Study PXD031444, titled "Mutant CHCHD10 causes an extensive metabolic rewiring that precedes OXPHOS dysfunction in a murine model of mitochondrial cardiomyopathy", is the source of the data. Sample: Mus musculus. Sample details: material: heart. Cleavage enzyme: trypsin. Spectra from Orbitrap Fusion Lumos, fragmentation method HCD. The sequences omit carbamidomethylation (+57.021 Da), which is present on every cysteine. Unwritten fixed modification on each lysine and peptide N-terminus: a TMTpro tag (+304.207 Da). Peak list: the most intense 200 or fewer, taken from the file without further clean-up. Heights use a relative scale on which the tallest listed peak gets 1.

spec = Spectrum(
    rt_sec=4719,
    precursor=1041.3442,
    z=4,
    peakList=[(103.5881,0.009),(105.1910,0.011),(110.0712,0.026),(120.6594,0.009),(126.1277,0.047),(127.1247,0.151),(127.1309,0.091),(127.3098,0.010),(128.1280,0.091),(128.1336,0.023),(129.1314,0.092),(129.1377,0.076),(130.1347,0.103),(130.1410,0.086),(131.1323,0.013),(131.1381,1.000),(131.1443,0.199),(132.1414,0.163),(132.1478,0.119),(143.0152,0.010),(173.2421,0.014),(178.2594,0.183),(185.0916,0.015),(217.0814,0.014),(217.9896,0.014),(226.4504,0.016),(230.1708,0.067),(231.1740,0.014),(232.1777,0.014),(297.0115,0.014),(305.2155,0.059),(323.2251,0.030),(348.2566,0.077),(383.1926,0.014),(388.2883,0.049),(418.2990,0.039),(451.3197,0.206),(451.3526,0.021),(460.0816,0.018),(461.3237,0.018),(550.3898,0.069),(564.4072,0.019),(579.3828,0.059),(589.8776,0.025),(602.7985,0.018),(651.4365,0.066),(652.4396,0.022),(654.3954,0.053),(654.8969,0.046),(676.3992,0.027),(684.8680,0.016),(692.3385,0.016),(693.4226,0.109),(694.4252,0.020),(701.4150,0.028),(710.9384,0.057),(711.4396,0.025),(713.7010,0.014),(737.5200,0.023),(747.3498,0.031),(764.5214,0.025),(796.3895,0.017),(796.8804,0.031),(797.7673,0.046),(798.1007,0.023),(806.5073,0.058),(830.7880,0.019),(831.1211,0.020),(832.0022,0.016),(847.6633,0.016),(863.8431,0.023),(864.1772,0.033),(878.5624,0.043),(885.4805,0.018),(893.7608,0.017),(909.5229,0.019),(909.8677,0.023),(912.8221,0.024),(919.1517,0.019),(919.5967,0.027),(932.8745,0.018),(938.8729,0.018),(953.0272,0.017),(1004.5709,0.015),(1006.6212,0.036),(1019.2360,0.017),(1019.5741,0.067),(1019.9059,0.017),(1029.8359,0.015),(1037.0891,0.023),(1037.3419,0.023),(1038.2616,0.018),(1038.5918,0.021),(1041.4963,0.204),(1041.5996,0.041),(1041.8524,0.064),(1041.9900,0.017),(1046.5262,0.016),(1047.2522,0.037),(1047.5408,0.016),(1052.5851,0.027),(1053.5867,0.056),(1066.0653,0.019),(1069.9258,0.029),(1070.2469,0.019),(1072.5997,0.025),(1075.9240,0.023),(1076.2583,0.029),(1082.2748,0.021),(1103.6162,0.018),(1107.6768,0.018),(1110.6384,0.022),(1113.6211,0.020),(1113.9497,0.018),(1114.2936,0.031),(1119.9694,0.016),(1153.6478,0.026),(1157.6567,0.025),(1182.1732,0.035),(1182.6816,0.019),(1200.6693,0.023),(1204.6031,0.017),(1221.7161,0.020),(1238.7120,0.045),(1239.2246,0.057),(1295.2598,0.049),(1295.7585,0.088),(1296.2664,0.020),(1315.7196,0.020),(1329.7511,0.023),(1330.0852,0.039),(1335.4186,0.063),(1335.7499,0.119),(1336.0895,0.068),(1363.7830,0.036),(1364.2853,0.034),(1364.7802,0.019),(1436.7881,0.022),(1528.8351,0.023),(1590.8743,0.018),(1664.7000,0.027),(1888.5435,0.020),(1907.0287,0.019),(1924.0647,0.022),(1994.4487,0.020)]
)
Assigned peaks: 451.3197 [y1 +K], 579.3828 [y2 +Q], 693.4226 [y3 +N], 806.5073 [y4 +I], 919.5967 [y5 +L], 1006.6212 [y6 +S], 1107.6768 [y7 +T], 1221.7161 [y8 +N], 1436.7881 [y10 +SQ], 676.3992 [y15^3], 737.5200 [b1 +K], 461.3237 [b3^2 +LA], 589.8776 [b5^2 +EQ], 654.3954 [b6^2 +E], 710.9384 [b7^2 +L], 832.0022 [b9^2 +IE], 1182.1732 [b15^2], 1238.7120 [b16^2 +L], 1295.2598 [b17^2 +L], 863.8431 [b17^3], 1363.7830 [b18^2 +H], 909.5229 [b18^3], 1019.2360 [b21^3 +SQN], 1037.0891 [precursor-NH3^4], 110.0712 [immonium H], 305.2155 [intact tag], 126.1277 [tag reporter], 127.1247 [tag reporter], 127.1309 [tag reporter], 128.1280 [tag reporter], 128.1336 [tag reporter], 129.1314 [tag reporter], 129.1377 [tag reporter], 130.1347 [tag reporter], 130.1410 [tag reporter], 131.1323 [tag reporter], 131.1381 [tag reporter], 131.1443 [tag reporter], 132.1414 [tag reporter], 132.1478 [tag reporter], 654.8969 [b6^2 iso1], 694.4252 [y3 iso1], 711.4396 [b7^2 iso1], 864.1772 [b17^3 iso1], 1037.3419 [precursor-NH3^4 iso1], 1182.6816 [b15^2 iso1], 1239.2246 [b16^2 iso1], 1295.7585 [b17^2 iso1], 1296.2664 [b17^2 iso2], 1364.2853 [b18^2 iso1], 1364.7802 [b18^2 iso2]
Match: KLAEQELIETSERVQLLHSQNTSLINQK
Est. probability: 0.99
Lower-ranked matches: none
Molecular formula: C163[13C]21H312N44[15N]6O57 | Calculated monoisotopic mass: 4161.3579 Da | Matched intensity: 57% | Neutral mass: 4161.348 Da